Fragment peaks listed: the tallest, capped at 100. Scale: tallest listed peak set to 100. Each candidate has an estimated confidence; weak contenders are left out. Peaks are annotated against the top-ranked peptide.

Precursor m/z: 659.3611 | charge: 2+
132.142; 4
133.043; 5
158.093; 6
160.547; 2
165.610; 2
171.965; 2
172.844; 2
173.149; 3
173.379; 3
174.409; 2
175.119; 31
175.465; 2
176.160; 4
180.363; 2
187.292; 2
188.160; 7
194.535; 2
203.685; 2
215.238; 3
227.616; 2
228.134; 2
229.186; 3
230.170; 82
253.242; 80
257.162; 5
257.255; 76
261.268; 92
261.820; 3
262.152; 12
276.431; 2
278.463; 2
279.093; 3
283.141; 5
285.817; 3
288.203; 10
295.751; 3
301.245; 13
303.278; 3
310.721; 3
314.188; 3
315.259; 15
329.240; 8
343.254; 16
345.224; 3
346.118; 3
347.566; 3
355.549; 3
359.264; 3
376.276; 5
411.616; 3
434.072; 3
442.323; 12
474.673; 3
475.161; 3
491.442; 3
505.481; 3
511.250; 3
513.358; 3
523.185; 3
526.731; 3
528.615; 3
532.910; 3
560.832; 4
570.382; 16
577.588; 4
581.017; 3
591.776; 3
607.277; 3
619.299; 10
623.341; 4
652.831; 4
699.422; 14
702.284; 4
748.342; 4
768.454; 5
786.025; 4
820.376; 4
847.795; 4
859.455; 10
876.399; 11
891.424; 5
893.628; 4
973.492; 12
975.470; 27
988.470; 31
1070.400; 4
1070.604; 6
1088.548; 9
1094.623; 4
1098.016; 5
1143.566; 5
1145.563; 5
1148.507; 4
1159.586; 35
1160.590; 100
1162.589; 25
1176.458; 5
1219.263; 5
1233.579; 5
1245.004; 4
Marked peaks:
133.043  imm C(cam)
158.093  y1-NH3
175.119  y1
230.170  tag ion
257.162  y2-NH3
315.259  a1
343.254  b1
345.224  y3
442.323  b2
570.382  b3
619.299  y5
699.422  b4
748.342  y6
859.455  b5
876.399  y7
973.492  b6
975.470  y8
Top candidate: [TMT6plex]-IVQEC[Carbamidomethyl]NAVR [very strong, 99%]
Mods: a TMT 6/10/11-plex tag on the N-terminus and carbamidomethylation on C5 | Molecular formula: C52[13C]4H97N16[15N]O17S | Precursor error: +0.2 ppm | Bond coverage: 7 of 8 | Protein match: Catenin alpha-like (AM593_09230, A0A3L5TRQ9) | Position in protein: 105-113 | Protein's organism: Mytilus galloprovincialis | Residues whose order the peaks leave open: A7-V8

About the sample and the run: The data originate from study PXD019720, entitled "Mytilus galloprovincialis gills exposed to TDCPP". The sample derives from Mytilus galloprovincialis. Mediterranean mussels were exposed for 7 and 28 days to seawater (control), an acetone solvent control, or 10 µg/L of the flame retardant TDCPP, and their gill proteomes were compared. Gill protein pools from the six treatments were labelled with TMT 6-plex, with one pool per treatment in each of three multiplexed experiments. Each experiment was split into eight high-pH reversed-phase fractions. Recorded for this sample: run type: fraction series; material: gills; mixed conditions: control, solvent control (acetone) and TDCPP 10 µg/L at 7 and 28 days; extract: high pH reversed-phase peptide fraction; fraction: fraction 3. The protease used was trypsin. The measurements were made on LTQ Orbitrap Elite.